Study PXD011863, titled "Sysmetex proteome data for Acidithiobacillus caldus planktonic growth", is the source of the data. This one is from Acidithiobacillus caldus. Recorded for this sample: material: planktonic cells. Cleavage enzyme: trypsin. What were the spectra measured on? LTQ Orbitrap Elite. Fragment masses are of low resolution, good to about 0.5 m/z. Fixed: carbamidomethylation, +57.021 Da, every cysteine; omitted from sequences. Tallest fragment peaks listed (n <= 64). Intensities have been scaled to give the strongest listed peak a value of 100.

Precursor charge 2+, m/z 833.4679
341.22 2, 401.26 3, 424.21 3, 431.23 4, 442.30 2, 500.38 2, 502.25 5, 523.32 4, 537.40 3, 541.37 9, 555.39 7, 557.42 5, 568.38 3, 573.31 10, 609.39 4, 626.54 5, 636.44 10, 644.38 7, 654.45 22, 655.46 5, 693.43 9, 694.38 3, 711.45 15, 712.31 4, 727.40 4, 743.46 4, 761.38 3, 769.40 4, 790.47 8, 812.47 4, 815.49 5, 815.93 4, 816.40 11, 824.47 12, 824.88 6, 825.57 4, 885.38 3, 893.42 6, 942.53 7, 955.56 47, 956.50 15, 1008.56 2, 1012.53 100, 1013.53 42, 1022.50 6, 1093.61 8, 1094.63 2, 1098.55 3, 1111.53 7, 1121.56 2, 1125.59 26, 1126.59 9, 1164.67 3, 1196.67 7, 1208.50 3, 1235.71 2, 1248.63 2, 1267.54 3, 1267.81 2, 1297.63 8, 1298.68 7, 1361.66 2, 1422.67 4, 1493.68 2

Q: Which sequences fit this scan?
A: {"VLGVTALGPDVAAAQQR": "99%"}

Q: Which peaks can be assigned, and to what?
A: 341.22 a4; 431.23 y3; 442.30 a5; 502.25 y4; 523.32 b6-H2O; 541.37 b6; 555.39 y5-H2O; 573.31 y5; 636.44 b7-H2O; 644.38 y6; 654.45 b7; 655.46 b7 iso1; 693.43 b8-H2O; 694.38 b8-H2O iso1; 711.45 b8; 712.31 b8 iso1; 727.40 y15(2+); 743.46 y7; 790.47 b9-H2O; 824.47 precursor-H2O(2+); 955.56 y9; 956.50 y9 iso1; 1012.53 y10; 1013.53 y10 iso1; 1022.50 b11; 1093.61 b12; 1094.63 b12 iso1; 1125.59 y11; 1126.59 y11 iso1; 1164.67 b13; 1196.67 y12; 1235.71 b14; 1297.63 y13; 1298.68 y13 iso1

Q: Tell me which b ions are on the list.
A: b6, b7, b8, b11, b12, b13 and b14.

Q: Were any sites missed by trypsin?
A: No missed sites.